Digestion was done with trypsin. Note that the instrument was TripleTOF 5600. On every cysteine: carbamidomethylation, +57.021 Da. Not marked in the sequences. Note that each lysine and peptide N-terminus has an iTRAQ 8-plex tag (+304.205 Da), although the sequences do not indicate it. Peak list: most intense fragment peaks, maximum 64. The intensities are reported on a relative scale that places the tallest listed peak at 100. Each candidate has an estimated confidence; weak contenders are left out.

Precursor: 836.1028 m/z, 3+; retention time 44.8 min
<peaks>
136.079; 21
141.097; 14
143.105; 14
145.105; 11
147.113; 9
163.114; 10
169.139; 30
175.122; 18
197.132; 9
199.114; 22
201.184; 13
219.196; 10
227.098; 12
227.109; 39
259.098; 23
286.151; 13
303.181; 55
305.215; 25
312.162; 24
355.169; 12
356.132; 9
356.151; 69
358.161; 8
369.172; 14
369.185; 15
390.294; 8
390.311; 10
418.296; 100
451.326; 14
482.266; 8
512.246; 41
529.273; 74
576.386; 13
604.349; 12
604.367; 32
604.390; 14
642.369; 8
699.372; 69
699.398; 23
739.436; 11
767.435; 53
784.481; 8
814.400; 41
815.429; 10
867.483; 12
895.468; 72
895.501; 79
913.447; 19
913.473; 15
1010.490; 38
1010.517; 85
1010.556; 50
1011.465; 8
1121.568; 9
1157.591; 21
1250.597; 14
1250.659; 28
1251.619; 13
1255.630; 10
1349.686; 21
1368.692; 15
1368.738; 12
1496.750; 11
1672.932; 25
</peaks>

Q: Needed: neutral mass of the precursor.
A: The expression (m/z − 1.00728) × 3 evaluates to 2505.287 Da.

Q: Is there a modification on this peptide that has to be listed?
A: No modifications to list.

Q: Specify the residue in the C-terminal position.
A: Arginine (R)

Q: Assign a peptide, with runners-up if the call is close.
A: IWYQPEEVFPVDGIPEQR
Certainty: 99%
Other contenders: nothing close

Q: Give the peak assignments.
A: y1 at 175.122, y2-NH3 at 286.151, y2 at 303.181, EEV internal at 358.161, b1 at 418.296, y4-NH3 at 512.246, y4 at 529.273, a2 at 576.386, b2 at 604.367, y5 at 642.369, y6 at 699.372, a3 at 739.436, b3 at 767.435, y7 at 814.400, y8-H2O at 895.468, b4 at 895.501, y8 at 913.473, y9 at 1010.517, y10 at 1157.591, b7 at 1250.659, b8 at 1349.686, y12-NH3 at 1368.692, b9 at 1496.750

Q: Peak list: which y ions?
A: y1, y2, y4, y5, y6, y7, y8, y9 and y10.

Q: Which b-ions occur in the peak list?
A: b1, b2, b3, b4, b7, b8 and b9.